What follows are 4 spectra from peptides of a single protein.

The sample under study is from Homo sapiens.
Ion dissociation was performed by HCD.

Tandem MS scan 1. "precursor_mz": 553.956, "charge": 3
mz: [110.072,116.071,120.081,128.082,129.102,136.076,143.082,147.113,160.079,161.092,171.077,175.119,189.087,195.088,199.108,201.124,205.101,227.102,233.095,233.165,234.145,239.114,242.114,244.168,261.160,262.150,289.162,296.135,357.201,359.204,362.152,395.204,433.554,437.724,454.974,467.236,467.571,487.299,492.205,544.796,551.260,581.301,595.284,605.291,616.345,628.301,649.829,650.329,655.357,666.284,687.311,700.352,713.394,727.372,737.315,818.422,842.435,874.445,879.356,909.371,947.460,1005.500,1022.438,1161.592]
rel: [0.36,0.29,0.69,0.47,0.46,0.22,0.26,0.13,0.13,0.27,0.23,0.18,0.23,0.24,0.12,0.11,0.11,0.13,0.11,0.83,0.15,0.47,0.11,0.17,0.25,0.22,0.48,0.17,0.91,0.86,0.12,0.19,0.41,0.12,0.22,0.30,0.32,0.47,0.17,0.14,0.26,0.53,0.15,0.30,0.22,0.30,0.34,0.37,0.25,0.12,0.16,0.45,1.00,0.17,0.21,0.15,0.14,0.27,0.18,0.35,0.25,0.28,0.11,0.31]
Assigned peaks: 175.119 -> y1 +R; 262.150 -> y2 +S; 359.204 -> y3 +P; 487.299 -> y4 +K; 616.345 -> y5 +E; 713.394 -> y6 +P; 357.201 -> y6(2+); 842.435 -> y7 +E; 1005.500 -> y8 +Y; 1161.592 -> y10 +GV; 581.301 -> y10(2+); 649.829 -> y11(2+) +H; 433.554 -> y11(3+); 700.352 -> y12(2+) +T; 467.236 -> y12(3+); 261.160 -> b2 +FI; 655.357 -> b6; 818.422 -> b7 +Y; 947.460 -> b8 +E; 233.165 -> a2; 195.088 -> HG internal; 199.108 -> EP-CO internal; 227.102 -> EP internal; 239.114 -> TH internal; 296.135 -> THG internal; 395.204 -> THGV internal; 110.072 -> imm H; 120.081 -> imm F; 136.076 -> imm Y; 467.571 -> y12(3+)+i; 650.329 -> y11(2+)+i
Top hit: FITHGVYEPEKPSR
Confidence: near certain, 99%

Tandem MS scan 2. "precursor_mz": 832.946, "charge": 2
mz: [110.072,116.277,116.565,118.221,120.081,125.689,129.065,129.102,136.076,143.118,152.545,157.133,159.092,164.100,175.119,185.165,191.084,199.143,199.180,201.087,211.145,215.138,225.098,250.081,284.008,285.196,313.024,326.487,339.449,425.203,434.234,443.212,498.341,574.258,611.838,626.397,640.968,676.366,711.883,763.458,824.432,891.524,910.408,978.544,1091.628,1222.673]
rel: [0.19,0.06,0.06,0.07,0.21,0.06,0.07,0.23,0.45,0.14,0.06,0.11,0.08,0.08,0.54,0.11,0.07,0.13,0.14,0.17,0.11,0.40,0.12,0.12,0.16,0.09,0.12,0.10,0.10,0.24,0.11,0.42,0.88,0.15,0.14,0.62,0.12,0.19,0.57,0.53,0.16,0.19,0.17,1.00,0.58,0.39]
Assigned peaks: 175.119 -> y1 +R; 498.341 -> y4 +PII; 626.397 -> y5 +Q; 763.458 -> y6 +H; 891.524 -> y7 +Q; 978.544 -> y8 +S; 1091.628 -> y9 +L; 1222.673 -> y10 +M; 611.838 -> y10(2+); 676.366 -> y11(2+) +E; 711.883 -> y12(2+) +A; 443.212 -> b4; 574.258 -> b5 +M; 425.203 -> b4-H2O; 215.138 -> a2; 824.432 -> parent-NH3(2+); 201.087 -> AE internal; 211.145 -> PI internal; 110.072 -> imm H
Top hit: EIAEMLSQHQPIIR
Confidence: near certain, 99%

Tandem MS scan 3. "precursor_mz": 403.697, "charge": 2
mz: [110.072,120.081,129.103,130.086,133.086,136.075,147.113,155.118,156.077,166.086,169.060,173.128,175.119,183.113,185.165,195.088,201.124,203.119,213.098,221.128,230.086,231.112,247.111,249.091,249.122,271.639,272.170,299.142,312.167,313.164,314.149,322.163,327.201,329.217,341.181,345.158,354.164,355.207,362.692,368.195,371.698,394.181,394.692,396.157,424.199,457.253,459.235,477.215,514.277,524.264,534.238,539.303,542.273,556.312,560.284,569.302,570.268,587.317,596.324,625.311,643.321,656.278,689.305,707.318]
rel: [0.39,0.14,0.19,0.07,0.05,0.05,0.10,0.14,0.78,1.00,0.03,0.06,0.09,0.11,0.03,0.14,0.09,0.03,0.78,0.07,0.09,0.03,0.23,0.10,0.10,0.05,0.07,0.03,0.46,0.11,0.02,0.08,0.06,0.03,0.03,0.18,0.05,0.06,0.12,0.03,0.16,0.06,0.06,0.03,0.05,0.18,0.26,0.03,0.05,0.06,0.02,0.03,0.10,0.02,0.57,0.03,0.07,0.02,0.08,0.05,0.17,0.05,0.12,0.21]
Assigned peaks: 156.077 -> y1 +H; 213.098 -> y2 +G; 312.167 -> y3 +V; 459.235 -> y4 +F; 560.284 -> y5 +T; 707.318 -> y6 +M[Oxidation]; 354.164 -> y6(2+); 247.111 -> b2 +VM[Oxidation]; 195.088 -> y2-H2O; 542.273 -> y5-H2O; 271.639 -> y5-H2O(2+); 643.321 -> y6-CH4SO; 689.305 -> y6-H2O; 322.163 -> y6-CH4SO(2+); 345.158 -> y6-H2O(2+); 183.113 -> b2-CH4SO; 477.215 -> b4-H2O; 587.317 -> b6-CH4SO; 371.698 -> parent-CH4SO(2+); 394.692 -> parent-H2O(2+); 221.128 -> TF-CO internal; 231.112 -> TF-H2O internal; 249.091 -> M[Oxidation]T internal; 249.122 -> TF internal; 396.157 -> M[Oxidation]TF internal; 110.072 -> imm H; 120.081 -> imm F
Top hit: VM[Oxidation]TFVGH
Confidence: near certain, 99%

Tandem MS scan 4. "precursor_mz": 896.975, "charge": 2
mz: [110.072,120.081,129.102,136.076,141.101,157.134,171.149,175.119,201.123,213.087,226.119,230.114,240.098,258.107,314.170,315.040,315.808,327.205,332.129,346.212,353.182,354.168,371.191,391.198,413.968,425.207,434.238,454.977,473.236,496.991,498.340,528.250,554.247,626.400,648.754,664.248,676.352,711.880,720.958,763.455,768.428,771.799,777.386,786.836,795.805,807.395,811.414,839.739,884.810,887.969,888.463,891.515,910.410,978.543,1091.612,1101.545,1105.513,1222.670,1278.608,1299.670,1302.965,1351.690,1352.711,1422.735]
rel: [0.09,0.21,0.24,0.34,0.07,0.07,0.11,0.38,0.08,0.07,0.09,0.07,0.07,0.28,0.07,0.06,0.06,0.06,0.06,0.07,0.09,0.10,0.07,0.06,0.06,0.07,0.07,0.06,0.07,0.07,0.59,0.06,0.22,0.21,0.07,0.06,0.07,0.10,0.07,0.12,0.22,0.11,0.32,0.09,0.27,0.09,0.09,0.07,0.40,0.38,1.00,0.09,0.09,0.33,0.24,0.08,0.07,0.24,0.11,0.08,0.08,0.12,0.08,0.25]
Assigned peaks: 175.119 -> y1 +R; 498.340 -> y4 +PII; 626.400 -> y5 +Q; 763.455 -> y6 +H; 891.515 -> y7 +Q; 978.543 -> y8 +S; 1091.612 -> y9 +L; 1222.670 -> y10 +M; 1351.690 -> y11 +E; 676.352 -> y11(2+); 1422.735 -> y12 +A; 711.880 -> y12(2+); 768.428 -> y13(2+) +I; 258.107 -> b2 +QE; 371.191 -> b3 +I; 240.098 -> b2-H2O; 353.182 -> b3-H2O; 354.168 -> b3-NH3; 425.207 -> b4-NH3; 554.247 -> b5-NH3; 230.114 -> a2; 887.969 -> parent-H2O(2+); 888.463 -> parent-NH3(2+); 201.123 -> LS internal; 226.119 -> QP internal; 314.170 -> EIA internal; 332.129 -> AEM internal; 110.072 -> imm H
Top hit: QEIAEMLSQHQPIIR
Confidence: near certain, 99%

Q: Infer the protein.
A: Fanconi anemia group M protein (FANCM, Q8IYD8).